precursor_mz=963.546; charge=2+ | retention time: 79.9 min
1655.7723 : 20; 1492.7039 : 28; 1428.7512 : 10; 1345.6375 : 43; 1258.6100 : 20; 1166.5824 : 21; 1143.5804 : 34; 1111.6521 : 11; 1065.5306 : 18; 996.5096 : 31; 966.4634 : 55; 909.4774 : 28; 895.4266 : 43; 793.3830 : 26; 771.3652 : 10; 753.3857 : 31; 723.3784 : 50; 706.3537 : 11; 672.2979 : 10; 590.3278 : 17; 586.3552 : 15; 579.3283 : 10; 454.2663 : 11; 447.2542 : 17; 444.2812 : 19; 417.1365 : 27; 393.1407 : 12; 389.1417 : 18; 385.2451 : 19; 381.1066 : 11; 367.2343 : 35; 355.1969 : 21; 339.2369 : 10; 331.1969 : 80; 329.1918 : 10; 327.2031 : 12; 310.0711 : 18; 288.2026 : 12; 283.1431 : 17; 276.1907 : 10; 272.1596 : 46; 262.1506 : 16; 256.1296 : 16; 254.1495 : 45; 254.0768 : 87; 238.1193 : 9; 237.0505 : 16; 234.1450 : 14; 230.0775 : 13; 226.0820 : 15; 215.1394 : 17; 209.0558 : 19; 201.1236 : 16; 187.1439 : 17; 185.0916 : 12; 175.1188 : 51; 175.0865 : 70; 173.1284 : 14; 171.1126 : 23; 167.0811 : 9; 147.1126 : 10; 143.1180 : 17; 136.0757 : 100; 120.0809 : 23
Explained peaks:
* 147.1126 = y1 +K
* 234.1450 = y2 +S
* 331.1969 = y3 +P
* 444.2812 = y4 +L
* 586.3552 = y6 +AA
* 1111.6521 = y11
* 171.1126 = b2 +AV
* 272.1596 = b3 +T
* 385.2451 = b4 +I
* 254.1495 = b3-H2O
* 367.2343 = b4-H2O
* 143.1180 = a2
Proposed peptide: AVTILSTEGQNILAALPSK
Match probability: 99%
Share of listed intensity explained: 21%; Cleavages seen: 9 of 18; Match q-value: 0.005; Protein's organism: Salpingoeca rosetta; Precursor neutral mass: 1925.077 Da

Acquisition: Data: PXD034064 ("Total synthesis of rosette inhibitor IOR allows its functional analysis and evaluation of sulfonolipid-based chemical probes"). Cleavage enzyme: trypsin.